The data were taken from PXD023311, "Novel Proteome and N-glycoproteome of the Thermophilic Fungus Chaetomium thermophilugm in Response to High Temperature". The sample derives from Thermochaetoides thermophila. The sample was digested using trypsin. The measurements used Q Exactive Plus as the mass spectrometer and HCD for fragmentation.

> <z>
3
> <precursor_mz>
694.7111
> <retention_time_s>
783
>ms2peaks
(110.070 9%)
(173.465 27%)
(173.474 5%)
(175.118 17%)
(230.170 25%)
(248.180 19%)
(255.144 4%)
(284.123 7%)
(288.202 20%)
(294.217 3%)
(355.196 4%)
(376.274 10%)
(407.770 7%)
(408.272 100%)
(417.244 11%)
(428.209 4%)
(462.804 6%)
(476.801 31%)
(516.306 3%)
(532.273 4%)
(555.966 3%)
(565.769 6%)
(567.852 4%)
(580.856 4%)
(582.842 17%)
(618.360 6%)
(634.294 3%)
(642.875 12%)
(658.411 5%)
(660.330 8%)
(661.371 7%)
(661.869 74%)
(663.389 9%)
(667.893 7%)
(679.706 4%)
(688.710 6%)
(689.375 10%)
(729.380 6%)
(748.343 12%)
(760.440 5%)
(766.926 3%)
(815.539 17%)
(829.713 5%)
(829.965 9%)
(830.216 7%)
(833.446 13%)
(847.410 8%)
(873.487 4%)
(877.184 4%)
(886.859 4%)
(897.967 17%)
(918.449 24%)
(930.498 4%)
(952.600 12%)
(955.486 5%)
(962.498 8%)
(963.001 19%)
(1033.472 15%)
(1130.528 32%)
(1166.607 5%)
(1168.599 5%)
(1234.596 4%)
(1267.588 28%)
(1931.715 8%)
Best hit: [TMT6plex]-K[TMT6plex]IDHPDAVSEDELR [near certain, 99%]
Modifications: a TMT 6/10/11-plex tag on the N-terminus and a TMT 6/10/11-plex tag on K1 | Elemental formula: C84[13C]8H150N22[15N]2O30 | Calculated mass: 2081.1159 Da | Error: -2.1 ppm | Share of listed intensity explained: 58% | Taxon: Chaetomium thermophilum | Measured neutral mass: 2081.111 Da | Cleavage: one end was not made by the enzyme | Order taken from the database: I2-D3, S9-E10
Interpreted peaks: y1 +R at 175.118; y2 +L at 288.202; y3 +E at 417.244; y4 +D at 532.273; y6 +SE at 748.343; y7 +V at 847.410; y8 +A at 918.449; y9 +D at 1033.472; y10 +P at 1130.528; y10(2+) at 565.769; y11 +H at 1267.588; y11(2+) at 634.294; b1(2+) +[TMT6plex]-K[TMT6plex] at 294.217; b3 +ID at 815.539; b3(2+) at 408.272; b4 +H at 952.600; b4(2+) at 476.801; b6(2+) +PD at 582.842; b7(2+) +A at 618.360; b8(2+) +V at 667.893; b11(2+) +SED at 833.446; b12(2+) +E at 897.967; b10-H2O(2+) at 766.926; p-H2O(3+) at 688.710; internal PDA at 284.123; H immonium at 110.070; cleaved tag at 230.170